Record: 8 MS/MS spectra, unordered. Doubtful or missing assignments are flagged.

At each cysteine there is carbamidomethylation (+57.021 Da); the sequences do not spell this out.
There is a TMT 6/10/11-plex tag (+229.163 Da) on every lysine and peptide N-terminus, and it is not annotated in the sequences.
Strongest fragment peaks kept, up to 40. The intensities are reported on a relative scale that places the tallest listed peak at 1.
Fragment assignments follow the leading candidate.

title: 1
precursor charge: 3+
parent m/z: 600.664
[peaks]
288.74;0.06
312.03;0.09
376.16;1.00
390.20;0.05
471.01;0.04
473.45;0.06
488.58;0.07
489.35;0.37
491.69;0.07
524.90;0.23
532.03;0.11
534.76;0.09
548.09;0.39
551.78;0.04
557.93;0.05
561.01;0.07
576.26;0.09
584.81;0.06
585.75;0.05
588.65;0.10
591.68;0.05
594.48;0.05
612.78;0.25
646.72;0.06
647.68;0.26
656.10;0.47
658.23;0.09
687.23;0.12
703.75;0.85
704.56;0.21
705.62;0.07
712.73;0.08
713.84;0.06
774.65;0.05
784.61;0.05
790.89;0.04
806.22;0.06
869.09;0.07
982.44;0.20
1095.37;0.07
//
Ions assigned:
376.16 y1 +K
489.35 y2 +L
576.26 y3 +S
288.74 y3^2
869.09 b5
982.44 b6 +I
491.69 b6^2
1095.37 b7 +L
548.09 b7^2
656.10 b9^2 +ES
712.73 b10^2 +L
687.23 y4-H2O
703.75 b10-H2O^2
647.68 b9-H2O^2 or b9-NH3^2
Call: SLET[+79.9663]EILESLK, probability 0.70; alternatively S[+79.9663]LETEILESLK, probability 0.30
Species: Homo sapiens

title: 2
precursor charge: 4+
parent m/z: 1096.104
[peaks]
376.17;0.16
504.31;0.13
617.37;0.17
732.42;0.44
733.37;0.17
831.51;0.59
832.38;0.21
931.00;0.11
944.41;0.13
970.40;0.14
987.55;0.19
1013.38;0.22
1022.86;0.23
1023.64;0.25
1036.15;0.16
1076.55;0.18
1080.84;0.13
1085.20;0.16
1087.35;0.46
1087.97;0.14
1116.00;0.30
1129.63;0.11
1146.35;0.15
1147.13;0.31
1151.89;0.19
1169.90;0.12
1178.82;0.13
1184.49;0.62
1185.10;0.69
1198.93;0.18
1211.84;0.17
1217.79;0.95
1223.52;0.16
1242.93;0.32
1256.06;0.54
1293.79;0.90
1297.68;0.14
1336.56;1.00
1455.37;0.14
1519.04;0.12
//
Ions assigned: no ion series assigned
Call: unidentified

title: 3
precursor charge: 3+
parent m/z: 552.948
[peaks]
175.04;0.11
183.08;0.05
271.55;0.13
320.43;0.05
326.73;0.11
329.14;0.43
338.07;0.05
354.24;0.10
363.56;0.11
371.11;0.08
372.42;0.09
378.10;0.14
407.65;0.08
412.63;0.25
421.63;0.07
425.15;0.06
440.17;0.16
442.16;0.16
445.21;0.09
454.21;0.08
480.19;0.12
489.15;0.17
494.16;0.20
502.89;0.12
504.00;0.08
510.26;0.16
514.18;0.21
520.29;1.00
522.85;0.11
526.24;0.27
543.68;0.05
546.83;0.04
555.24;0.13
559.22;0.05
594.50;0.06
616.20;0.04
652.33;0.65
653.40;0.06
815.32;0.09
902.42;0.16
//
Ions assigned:
175.04 y1 +R
371.11 y3 +PV
442.16 y4 +A
555.24 y5 +L
652.33 y6 +P
326.73 y6^2
815.32 y7 +Y
902.42 y8 +S
378.10 b4^2
421.63 b5^2 +S
425.15 y4-NH3
543.68 y10-H3PO4^2
271.55 b3-H3PO4^2
329.14 b4-H3PO4^2
454.21 b6-H3PO4^2
494.16 b6-H2O^2
559.22 b8-H3PO4^2
445.21 a2
502.89 b7-H3PO4^2 or b6^2
520.29 precursor-H3PO4^3
546.83 precursor-H2O^3
653.40 y6 M+1
Call: RSS[+79.9663]DSYPLAPVR, probability 0.60; alternatively RS[+79.9663]SDSYPLAPVR, probability 0.35
Species: Homo sapiens

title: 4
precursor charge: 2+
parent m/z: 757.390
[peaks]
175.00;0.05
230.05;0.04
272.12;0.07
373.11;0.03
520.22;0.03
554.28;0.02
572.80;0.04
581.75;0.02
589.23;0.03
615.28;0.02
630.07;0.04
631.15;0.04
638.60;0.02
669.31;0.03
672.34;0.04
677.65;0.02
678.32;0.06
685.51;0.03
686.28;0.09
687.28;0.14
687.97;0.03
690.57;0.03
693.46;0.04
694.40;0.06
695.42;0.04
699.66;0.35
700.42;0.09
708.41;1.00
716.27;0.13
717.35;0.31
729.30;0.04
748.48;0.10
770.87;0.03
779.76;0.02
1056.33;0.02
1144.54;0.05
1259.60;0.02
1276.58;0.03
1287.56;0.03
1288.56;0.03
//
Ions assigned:
175.00 y1 +R
272.12 y2 +P
373.11 y3 +T
520.22 y4 +F
716.27 y6 +PV
1144.54 b9-H3PO4
572.80 b9-H3PO4^2
708.41 precursor-H3PO4^2
748.48 precursor-H2O^2
Call: ASSRS[+79.9663]PVFTPR, probability 0.85; alternatively AS[+79.9663]SRSPVFTPR, probability 0.05; alternatively ASS[+79.9663]RSPVFTPR, probability 0.05

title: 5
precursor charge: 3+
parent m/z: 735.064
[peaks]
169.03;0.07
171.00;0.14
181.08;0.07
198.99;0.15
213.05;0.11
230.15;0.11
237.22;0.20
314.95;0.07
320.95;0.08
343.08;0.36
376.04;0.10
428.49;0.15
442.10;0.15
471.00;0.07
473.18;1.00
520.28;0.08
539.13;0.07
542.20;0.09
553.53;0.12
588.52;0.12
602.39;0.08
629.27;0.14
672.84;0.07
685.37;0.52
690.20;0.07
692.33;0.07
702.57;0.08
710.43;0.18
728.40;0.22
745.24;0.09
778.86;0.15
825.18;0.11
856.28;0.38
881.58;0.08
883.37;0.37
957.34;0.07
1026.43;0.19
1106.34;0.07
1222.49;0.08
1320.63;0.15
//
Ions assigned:
376.04 y1 +K
473.18 y2 +P
237.22 y2^2
588.52 y3 +D
685.37 y4 +P
343.08 y4^2
883.37 y6 +PT
442.10 y6^2
542.20 b3 +AQL
629.27 b4 +S
728.40 b5 +V
856.28 b6 +Q
957.34 b7 +T
1320.63 b10 +S[+79.9663]PV
778.86 y12-H2O^2
710.43 b5-H2O
1026.43 b8-H3PO4
1106.34 b8-H2O
553.53 b8-H2O^2
602.39 b9-H2O^2
1222.49 b10-H3PO4
702.57 precursor-H3PO4^3
Call: AQLSVQTS[+79.9663]PVPTPDPK, probability 0.98
Species: Homo sapiens

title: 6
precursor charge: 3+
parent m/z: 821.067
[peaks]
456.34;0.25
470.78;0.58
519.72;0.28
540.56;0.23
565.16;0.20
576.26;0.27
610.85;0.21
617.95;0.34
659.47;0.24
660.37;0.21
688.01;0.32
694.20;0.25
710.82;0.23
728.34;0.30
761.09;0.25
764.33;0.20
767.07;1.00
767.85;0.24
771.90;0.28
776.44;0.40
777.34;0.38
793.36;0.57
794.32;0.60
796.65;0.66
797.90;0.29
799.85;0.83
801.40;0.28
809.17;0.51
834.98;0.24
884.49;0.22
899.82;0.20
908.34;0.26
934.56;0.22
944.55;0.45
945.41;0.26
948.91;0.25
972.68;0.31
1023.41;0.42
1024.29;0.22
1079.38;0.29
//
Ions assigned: no ion series assigned
Call: unidentified

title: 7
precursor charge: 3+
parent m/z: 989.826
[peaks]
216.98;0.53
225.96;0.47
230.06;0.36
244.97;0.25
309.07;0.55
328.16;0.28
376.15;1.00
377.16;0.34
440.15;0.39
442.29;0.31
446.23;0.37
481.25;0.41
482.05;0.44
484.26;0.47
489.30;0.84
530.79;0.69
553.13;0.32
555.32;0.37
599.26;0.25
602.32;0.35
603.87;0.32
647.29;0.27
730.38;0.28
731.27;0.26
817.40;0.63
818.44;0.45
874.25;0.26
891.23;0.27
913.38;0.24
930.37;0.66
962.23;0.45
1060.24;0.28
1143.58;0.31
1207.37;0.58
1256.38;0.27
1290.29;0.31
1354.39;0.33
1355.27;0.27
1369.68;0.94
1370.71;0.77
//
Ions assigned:
376.15 y1 +K
489.30 y2 +L
244.97 y2^2
602.32 y3 +L
730.38 y4 +Q
817.40 y5 +S
930.37 y6 +I
1369.68 y11
874.25 b5
1060.24 b7 +DA
1207.37 b8 +M[+15.9949]
1354.39 b9 +M[+15.9949]
913.38 y6-NH3
647.29 b4-H3PO4
891.23 b6-H3PO4
1256.38 b9-H3PO4
377.16 y1 M+1
1355.27 b9 M+1
1370.71 y11 M+1
Call: ANS[+79.9663]YEDAM[+15.9949]M[+15.9949]PFPGATIISQLLK, probability 0.99
Species: Homo sapiens

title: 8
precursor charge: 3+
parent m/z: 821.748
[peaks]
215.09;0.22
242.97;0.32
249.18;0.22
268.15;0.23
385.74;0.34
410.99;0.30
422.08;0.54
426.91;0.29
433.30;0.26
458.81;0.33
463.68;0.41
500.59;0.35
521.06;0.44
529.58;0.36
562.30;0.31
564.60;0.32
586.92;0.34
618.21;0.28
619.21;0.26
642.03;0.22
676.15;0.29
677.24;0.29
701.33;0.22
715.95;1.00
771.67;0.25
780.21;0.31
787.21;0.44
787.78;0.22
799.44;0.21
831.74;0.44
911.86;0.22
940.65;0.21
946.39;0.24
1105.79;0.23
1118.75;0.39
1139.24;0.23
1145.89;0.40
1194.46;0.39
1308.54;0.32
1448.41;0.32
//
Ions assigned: no ion series assigned
Call: unidentified

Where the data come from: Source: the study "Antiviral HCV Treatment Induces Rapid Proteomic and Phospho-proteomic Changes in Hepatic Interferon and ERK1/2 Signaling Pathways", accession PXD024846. The sample was obtained from Homo sapiens. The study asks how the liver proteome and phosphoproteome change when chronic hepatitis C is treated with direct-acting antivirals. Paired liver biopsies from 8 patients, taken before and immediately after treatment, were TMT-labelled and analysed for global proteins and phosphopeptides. Acquired on Orbitrap Fusion. Fragments were measured at unit resolution, so match them within 0.5 m/z.